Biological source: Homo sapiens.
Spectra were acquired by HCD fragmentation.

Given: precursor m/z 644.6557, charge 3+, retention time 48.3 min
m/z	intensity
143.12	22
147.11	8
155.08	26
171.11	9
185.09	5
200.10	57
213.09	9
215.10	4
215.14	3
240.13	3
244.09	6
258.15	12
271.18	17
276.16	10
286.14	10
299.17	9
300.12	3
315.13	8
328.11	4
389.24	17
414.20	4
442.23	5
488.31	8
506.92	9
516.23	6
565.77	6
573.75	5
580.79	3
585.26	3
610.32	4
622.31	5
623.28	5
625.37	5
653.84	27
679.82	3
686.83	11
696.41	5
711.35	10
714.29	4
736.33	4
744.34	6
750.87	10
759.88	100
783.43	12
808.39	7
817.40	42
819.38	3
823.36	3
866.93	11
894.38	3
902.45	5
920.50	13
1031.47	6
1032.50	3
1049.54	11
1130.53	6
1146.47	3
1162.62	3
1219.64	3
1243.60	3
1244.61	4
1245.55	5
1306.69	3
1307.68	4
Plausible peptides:
1. GAAVDPDSGLEHSAHVLEK (almost certain)
Calculated monoisotopic mass: 1930.9385 Da
Precursor neutral mass: 1930.945 Da
Order not shown by the fragments: G1-A2
Fragment matches:
143.12 → internal-AV-CO
147.11 → y1
171.11 → internal-AV
185.09 → internal-DP-CO
200.10 → b3
213.09 → internal-DP
215.10 → internal-VD
258.15 → y2-H2O
271.18 → a4
276.16 → y2
286.14 → internal-AVD
299.17 → b4
300.12 → internal-PDS
328.11 → internal-DPD
389.24 → y3
414.20 → b5
488.31 → y4
610.32 → y11++
625.37 → y5
653.84 → y12++
696.41 → y6
711.35 → y13++
750.87 → y14-H2O++
759.88 → y14++
783.43 → y7
808.39 → y15-H2O++
817.40 → y15++
866.93 → y16++
902.45 → y17++
920.50 → y8
1049.54 → y9
1162.62 → y10
1219.64 → y11